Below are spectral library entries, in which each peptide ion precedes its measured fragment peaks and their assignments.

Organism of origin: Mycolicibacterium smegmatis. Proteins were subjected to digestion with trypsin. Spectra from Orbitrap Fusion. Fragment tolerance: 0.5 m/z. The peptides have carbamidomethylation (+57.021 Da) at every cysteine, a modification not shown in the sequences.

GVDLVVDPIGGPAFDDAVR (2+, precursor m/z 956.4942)
129.02 21
130.11 14
136.12 10
155.12 25
157.10 11 b2
159.06 15
169.02 11
175.15 29 y1
183.12 17
185.16 12
187.20 13
199.11 13
200.20 10
201.12 21
213.15 10
215.15 13
219.13 100
220.11 10
226.18 9
229.20 14
247.18 39
272.15 52 b3
297.15 24
298.27 14
300.19 25
315.16 16
325.17 15
357.29 15 a4
369.22 15
376.16 40
385.23 50 b4
396.24 12
427.30 18
442.30 13 y4-H2O
456.28 19 a5
460.21 19 y4
481.33 12
484.32 32 b5
490.18 17
498.36 14
525.40 13
540.41 12
561.30 20
562.27 11
568.41 10
596.34 13
599.29 10
608.05 17 y12++
629.39 10
670.38 47 a7
671.39 28
679.06 10
686.29 10
767.22 15
768.18 14
807.41 17
808.39 12
809.59 10
817.59 10
830.60 12
836.41 11
870.62 10
873.94 12
874.76 14
890.48 12 y8
894.47 20
895.50 16
934.82 16
935.66 11
947.63 22
950.61 12
996.55 15
1003.47 11
1004.48 37 y10
1007.48 11
1008.52 10
1052.87 17
1053.79 23
1064.56 27
1065.54 21
1066.58 10
1103.37 30
1104.28 35
1135.63 43
1136.70 17
1138.98 51
1139.82 67
1189.43 15
1214.66 94 y12
1215.56 15 y12 13C
1217.37 24
1234.68 24
1235.65 25
1245.81 67
1246.73 25
1301.94 19
1310.14 32
1310.85 45
1329.64 28 y13
1428.78 11 y14
Confidence: confident, 99%

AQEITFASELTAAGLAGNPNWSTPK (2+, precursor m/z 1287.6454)
129.09 37 y1-H2O
130.13 23
136.19 27
147.12 23 y1
159.16 36 immonium W
169.16 20
171.01 19
175.12 41
183.22 57
185.15 33
197.16 25
200.16 77 b2
201.08 39
202.18 19
212.08 23
213.22 24
215.15 30
226.16 23 y2-H2O
227.14 21
229.19 21
231.17 20
244.13 99 y2
245.11 22
249.17 25
258.13 48
301.13 36 a3
302.07 40
312.17 34 b3-NH3
327.11 32
329.21 74 b3
330.22 38
341.15 31
371.18 37
398.19 31
412.26 35
413.18 27
415.23 33
432.21 42 y4
455.30 29
469.19 29
473.20 34
484.30 27
526.39 45
527.45 26
529.31 31
544.19 31
552.32 26
559.34 32
568.23 45
612.69 33
614.37 29
631.41 31
632.28 29
655.25 23
666.41 22
672.22 36
690.39 29 b6
702.48 22
707.34 21
719.36 21
743.40 35
759.66 21
761.43 30 b7
787.33 21
794.47 24
811.55 30
829.51 100 y7
830.66 49 y7 13C
854.21 21
874.57 23
924.89 22
938.79 20
943.52 26 y8
944.55 24
953.53 23
976.65 20
987.61 21
1000.58 49 y9
1033.52 21
1051.70 21
1057.80 32
1063.66 19
1071.46 41 y10
1072.56 25
1073.49 25 b10-NH3
1100.61 23
1132.37 20
1180.86 20
1183.88 20
1189.57 20
1209.65 27
1238.90 26
1241.67 45 y12
1242.61 69
1282.99 23
1295.68 22 y13-NH3
1312.71 24 y13
1313.65 21 y13 13C
1349.42 20
1399.65 21
Confidence: confident, 99%

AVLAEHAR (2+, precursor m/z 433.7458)
127.16 4
128.14 2
129.21 20
130.17 6
133.16 1
136.17 7
137.18 2
138.05 3
141.27 1
142.40 4
144.13 5
145.11 4
147.08 5
148.97 17
152.99 2
155.03 6
156.04 2
157.08 11 y1-H2O
159.07 6
163.17 7
165.08 4
166.03 4
167.20 2
169.01 7
170.38 3
172.10 4
173.10 2
176.13 1
181.12 7
183.19 2
185.25 21
186.16 5
187.14 8
191.17 2
192.21 5
195.07 10
196.15 4
197.12 9
198.30 2
199.14 17
200.13 1
204.11 4
208.44 2
209.06 33
210.04 1
210.98 19
213.09 5
214.12 18
215.22 4
216.35 5
217.14 14
219.01 3
221.07 2
224.26 3
225.34 2
225.98 1
227.18 5
228.19 2
229.17 2
230.21 1
231.20 2
232.15 3
235.22 10
239.26 2
244.19 1
246.20 12 y2
247.56 5
248.21 2
249.16 5
277.34 27
285.14 12
296.17 10
303.28 11
324.21 11
348.39 47
358.24 10
366.24 11 y3-NH3
383.38 38 y3
419.14 5
420.26 8
429.35 6
451.18 7
483.16 12
493.36 7
512.28 28 y4
529.42 9
554.39 12
565.43 5
566.38 9
583.34 78 y5
586.39 5
625.42 6
671.33 6
679.34 8 y6-NH3
696.41 100 y6
697.28 5 y6 13C
729.47 7
750.33 2
751.35 3
767.60 12
Confidence: confident, 99%

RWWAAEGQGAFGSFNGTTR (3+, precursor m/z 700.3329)
120.23 50 immonium F
127.15 18
129.07 37 a1
130.16 27
136.08 47
138.08 93
141.13 21
143.10 17
147.08 19
159.10 16 immonium W
169.11 60
170.96 13
173.13 14
175.06 44 y1
185.08 16
186.07 21
187.17 16
197.11 13
201.20 17
202.13 17
209.11 23
214.17 12
215.18 16
218.13 24
219.09 21
222.16 11
233.13 17
234.18 12
237.14 13
240.08 17
242.11 12
244.08 13
258.10 18
272.18 12
297.16 14
302.17 12
315.17 11 a2
316.21 14
326.22 20 b2-NH3
355.05 16
371.10 12
374.18 11
401.32 13
418.44 23
429.29 19 b7++
434.22 24 y4
438.27 18
490.26 15
494.23 14 y9++
501.20 16
505.25 14
507.11 22
522.05 60 b9++
531.40 19
548.33 22 y5
588.48 21
590.57 34
591.30 22
598.79 30
600.25 32 b4
604.25 15
644.74 15
671.37 45 b5
672.37 17 b5 13C
673.28 17
694.46 14
695.39 31 y6
717.37 14
736.48 12
774.05 12
782.42 25 y7
783.39 13
788.34 14
800.48 34 b6
801.49 28
821.45 18 y8-H2O
839.39 100 y8
840.37 40 y8 13C
849.50 18
857.37 25 b7
866.42 14
872.38 23
888.34 12
922.09 11
986.50 64 y9
987.48 39 y9 13C
991.77 13
1012.49 18
1039.61 16
1040.51 14
1042.41 24
1043.53 17
1083.69 21
1085.58 16
1086.66 16
1113.59 26 b10
1114.50 40 y11
1138.50 13
1180.65 31
1181.64 25
Confidence: confident, 99%

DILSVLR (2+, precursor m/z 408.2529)
133.15 2
141.06 9
149.10 1
156.13 14
157.09 2
158.07 3 y1-NH3
159.14 2
173.20 2
174.22 1
175.14 16 y1
183.07 4
184.09 2
185.15 3
187.18 2
201.14 100 a2
202.10 5
213.18 1
228.28 1
229.15 8 b2
271.16 12 y2-NH3
272.29 1
282.19 8
288.24 3 y2
300.16 2
370.19 2 y3-NH3
387.20 7 y3
456.26 2
457.27 2
474.35 35 y4
475.34 5 y4 13C
569.43 7 y5-H2O
570.33 3
587.40 48 y5
588.44 9 y5 13C
Confidence: confident, 99%

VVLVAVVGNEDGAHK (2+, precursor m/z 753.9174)
128.09 8
129.17 31 y1-H2O
130.08 14
136.10 22
143.06 7
147.17 9 y1
154.99 9
157.24 8
160.11 5
167.20 6
169.03 6
170.05 5
171.21 36 a2
172.15 7
173.02 15
174.06 5
176.10 15
176.98 6
181.97 5
183.20 100
183.99 8
185.22 21
187.03 7
195.09 8
197.21 6
198.32 7
199.14 63 b2
200.05 15
204.26 5
210.17 7
211.27 79
212.98 10
215.06 7
217.39 7
220.08 7
224.95 8
227.34 7
228.20 22
231.16 9
237.08 15
242.20 24
244.05 7
247.06 8
248.16 7
249.08 10
266.25 21 y2-H2O
280.21 18
284.21 36 y2
312.28 44 b3
313.24 20
339.16 87
341.25 26
382.17 16
383.30 43 a4
397.24 15
410.29 38
411.27 26
424.25 13
437.17 16
482.39 38 b5
521.26 11
527.22 18 y5
533.23 12
551.81 14
560.95 52
575.74 11
581.45 18 b6
591.83 13
666.24 35
676.32 21
681.17 11
692.43 13
697.38 14
721.74 44
736.40 14
745.62 14
792.39 11
804.68 8
812.76 7
827.42 64 y8
828.36 7 y8 13C
839.36 25
897.57 9
904.41 10
926.59 32 y9
940.41 49
948.12 10
997.77 13
1011.48 36
1025.56 26 y10
1030.53 11
1096.52 32 y11
1103.56 7
1122.62 16
1139.61 22
1182.29 5
1216.58 9
1252.70 16
1261.62 6
1262.69 9
Confidence: confident, 99%